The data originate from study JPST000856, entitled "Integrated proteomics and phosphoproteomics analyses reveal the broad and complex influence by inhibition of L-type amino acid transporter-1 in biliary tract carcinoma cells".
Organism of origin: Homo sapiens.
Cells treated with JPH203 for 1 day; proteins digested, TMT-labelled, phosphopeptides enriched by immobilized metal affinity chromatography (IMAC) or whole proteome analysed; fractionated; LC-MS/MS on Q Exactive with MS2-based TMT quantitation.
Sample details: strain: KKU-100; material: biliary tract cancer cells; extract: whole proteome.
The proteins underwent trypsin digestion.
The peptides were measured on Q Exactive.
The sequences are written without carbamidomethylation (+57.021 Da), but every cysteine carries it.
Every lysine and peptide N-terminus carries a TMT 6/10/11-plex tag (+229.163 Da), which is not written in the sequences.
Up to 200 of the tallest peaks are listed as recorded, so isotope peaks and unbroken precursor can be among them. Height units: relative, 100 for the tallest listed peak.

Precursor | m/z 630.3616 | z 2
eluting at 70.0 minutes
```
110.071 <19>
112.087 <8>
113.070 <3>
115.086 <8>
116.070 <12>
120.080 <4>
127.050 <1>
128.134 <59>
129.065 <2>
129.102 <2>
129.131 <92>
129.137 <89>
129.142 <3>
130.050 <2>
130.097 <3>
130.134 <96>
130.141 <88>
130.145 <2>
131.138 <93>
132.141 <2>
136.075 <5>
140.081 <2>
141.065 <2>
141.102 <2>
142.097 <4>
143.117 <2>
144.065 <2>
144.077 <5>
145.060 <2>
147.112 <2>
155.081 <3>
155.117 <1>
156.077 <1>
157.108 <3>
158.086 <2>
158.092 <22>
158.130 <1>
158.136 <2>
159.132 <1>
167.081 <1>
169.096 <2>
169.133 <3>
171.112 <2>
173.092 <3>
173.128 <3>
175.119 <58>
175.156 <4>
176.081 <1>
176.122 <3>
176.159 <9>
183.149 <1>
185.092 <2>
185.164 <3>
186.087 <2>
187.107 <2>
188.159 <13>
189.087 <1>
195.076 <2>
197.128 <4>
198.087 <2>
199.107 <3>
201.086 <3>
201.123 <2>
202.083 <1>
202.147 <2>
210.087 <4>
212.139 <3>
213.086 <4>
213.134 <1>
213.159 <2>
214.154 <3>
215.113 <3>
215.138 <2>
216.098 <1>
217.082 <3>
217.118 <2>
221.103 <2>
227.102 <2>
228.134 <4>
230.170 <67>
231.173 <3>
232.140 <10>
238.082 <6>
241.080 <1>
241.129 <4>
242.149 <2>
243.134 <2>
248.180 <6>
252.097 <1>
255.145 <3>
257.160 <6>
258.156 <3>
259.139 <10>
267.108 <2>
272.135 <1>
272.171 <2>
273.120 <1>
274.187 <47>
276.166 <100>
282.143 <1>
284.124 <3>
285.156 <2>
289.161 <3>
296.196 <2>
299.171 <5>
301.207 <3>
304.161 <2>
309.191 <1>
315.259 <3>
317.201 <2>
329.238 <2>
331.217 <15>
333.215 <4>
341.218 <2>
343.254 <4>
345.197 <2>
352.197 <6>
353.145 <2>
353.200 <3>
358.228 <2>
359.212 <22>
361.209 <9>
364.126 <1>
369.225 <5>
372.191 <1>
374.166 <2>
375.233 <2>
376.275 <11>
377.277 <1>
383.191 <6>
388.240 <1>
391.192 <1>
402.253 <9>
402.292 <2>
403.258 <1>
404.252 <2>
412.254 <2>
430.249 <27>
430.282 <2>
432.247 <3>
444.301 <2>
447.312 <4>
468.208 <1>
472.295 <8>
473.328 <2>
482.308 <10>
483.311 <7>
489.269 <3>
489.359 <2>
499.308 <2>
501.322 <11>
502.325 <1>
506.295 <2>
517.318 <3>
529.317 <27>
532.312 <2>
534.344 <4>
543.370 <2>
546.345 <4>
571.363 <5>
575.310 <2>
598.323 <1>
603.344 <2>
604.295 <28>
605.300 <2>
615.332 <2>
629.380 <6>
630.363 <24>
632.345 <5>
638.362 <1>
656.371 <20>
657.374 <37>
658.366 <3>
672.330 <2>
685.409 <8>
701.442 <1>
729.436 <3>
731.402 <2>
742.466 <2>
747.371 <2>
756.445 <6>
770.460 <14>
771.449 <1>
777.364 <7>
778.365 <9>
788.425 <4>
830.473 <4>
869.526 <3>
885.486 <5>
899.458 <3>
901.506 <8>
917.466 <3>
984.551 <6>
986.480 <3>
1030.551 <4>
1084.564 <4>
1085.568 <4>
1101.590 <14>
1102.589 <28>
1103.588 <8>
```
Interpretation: LEVNAETVR (99%)
Precursor error: +0.2 ppm
Share of listed intensity explained: 49%
Protein match: DNA-directed RNA polymerase III subunit RPC1 (POLR3A, O14802)
Residues: 1142-1150
Measured neutral mass: 1258.709 Da
Fragment assignments: imm(R-NH3) 112.09, reporter 128.13, reporter 129.13, reporter 129.14, reporter 129.14, reporter 130.13, reporter 130.14, reporter 130.15, reporter 131.14, reporter M+1 132.14, y1-H2O 157.11, y1-NH3 158.09, y1 175.12, y1 M+1 176.12, intact tag 230.17, intact tag M+1 231.17, y2-NH3 257.16, y2 274.19, a1 315.26, b1 343.25, y3 375.23, a2 444.30, b2 472.30, a3 543.37, b3 571.36, y5 575.31, p++ 630.36, y6-NH3 672.33, b4 685.41, b5 756.45, y7 788.43, b6 885.49, y8-H2O 899.46, y8 917.47